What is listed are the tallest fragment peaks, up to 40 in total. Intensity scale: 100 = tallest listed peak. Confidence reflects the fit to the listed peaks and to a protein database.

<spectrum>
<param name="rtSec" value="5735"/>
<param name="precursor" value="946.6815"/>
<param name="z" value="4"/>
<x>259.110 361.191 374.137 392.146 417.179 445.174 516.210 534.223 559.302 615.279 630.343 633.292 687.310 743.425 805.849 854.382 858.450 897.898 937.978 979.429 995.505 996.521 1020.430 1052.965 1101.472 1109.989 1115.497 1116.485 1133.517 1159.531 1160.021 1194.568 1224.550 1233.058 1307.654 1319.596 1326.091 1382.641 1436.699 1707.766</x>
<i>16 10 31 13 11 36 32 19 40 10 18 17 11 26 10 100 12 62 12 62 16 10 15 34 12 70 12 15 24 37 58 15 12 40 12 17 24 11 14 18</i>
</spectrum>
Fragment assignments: 559.30 = y4, 630.34 = y5, 743.43 = y6, 858.45 = y7, 995.51 = y8, 805.85 = y13++, 1707.77 = y14, 854.38 = y14++, 897.90 = y15++, 979.43 = y16++, 1052.97 = y17++, 1109.99 = y18++, 1159.53 = y19++, 1233.06 = y20++, 1326.09 = y21++, 1382.64 = y22++, 392.15 = b3, 534.22 = b5, 633.29 = b6, 1020.43 = b10, 1133.52 = b11, 1319.60 = b12, 1101.47 = y18-NH3++, 1224.55 = y20-NH3++, 259.11 = b2-H2O, 374.14 = b3-H2O, 445.17 = b4-H2O, 516.21 = b5-H2O, 615.28 = b6-H2O, 1115.50 = b11-H2O, 1116.49 = b11-NH3, 361.19 = internal FVN
Candidate: EFDAAVNSGELWFVNFYSPGC(pam)SHC(cam)HDLAPTWR (confidence 70%) / other (confidence 30%)
Neutral mass: 3782.697 Da

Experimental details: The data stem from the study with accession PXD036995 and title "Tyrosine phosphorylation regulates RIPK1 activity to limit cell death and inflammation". Species: Homo sapiens. The proteins had been digested by trypsin. Instrument: Orbitrap Fusion (fragmentation by HCD).